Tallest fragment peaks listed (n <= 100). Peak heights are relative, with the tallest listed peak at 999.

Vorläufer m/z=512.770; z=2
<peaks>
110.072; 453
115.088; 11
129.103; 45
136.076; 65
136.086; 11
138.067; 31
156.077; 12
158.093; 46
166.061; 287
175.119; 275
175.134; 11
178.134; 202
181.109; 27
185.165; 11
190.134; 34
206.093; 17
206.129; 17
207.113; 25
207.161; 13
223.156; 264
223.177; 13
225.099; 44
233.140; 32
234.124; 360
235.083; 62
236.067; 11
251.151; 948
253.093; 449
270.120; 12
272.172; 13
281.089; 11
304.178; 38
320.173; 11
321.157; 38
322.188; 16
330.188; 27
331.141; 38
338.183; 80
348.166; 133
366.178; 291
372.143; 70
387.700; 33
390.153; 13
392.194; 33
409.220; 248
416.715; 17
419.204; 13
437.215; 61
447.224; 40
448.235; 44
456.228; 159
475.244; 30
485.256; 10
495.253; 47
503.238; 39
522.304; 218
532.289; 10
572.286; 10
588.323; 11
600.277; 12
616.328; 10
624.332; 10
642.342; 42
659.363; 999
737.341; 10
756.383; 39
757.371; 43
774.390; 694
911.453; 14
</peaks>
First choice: LHDHIAYR - high
PTMs: none; Calculated monoisotopic mass: 1023.5250 Da; Intensity explained: 79%; Bonds covered: 7 of 7; From protein: Dual specificity tyrosine-phosphorylation-regulated kinase 4 (DYRK4, Q9NR20); Residues: 96-103
Marked peaks: 175.119 = y1, 338.183 = y2, 409.220 = y3, 522.304 = y4, 659.363 = y5, 330.188 = y5^2, 774.390 = y6, 387.700 = y6^2, 911.453 = y7, 456.228 = y7^2, 251.151 = b2, 366.178 = b3, 503.238 = b4, 158.093 = y1-NH3, 320.173 = y2-H2O, 321.157 = y2-NH3, 392.194 = y3-NH3, 642.342 = y5-NH3, 756.383 = y6-H2O, 757.371 = y6-NH3, 447.224 = y7-H2O^2, 233.140 = b2-H2O, 348.166 = b3-H2O, 223.156 = a2, 475.244 = a4, 225.099 = HD-CO internal, 253.093 = HD internal, 322.188 = HIA internal, 390.153 = HDH internal, 437.215 = DHIA internal, 110.072 = H immonium, 136.076 = Y immonium

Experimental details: Taxonomy: Homo sapiens. Fragmentation technique: HCD.